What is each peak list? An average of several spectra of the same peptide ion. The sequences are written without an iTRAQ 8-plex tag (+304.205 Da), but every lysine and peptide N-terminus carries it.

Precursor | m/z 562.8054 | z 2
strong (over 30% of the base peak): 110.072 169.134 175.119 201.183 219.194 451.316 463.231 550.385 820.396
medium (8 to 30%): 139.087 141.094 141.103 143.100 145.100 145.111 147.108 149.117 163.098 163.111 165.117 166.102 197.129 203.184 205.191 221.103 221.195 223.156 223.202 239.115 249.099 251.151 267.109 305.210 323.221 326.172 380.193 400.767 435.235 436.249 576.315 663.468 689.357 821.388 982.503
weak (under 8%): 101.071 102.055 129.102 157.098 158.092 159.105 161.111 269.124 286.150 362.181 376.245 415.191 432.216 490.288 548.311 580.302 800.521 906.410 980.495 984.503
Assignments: 175.119 [y_1 +R] | 432.216 [y_4 +GAE] | 689.357 [y_7 +GSI] | 436.249 [b_1 +M] | 580.302 [b_3 +GS] | 158.092 [y_1-NH3] | 286.150 [y_2-H2O] | 415.191 [y_4-NH3] | 102.055 [Imm-E] | 305.210 [cleaved tag]
Matches:
  MGSIGAER, fairly confident, 90%
Chemical formula: C39[13C]7H81N14[15N]O15S
Calculated mass: 1123.5962 Da
Intensity explained: 11%
Source protein: HTH-type transcriptional regulator GntR (gntR, P0ACP5)
Residues: 297-304
Species: Escherichia coli
Residues the ladder does not order: G2-S3, G5-E7

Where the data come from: The sample originates from Escherichia coli. Which fragmentation method? HCD.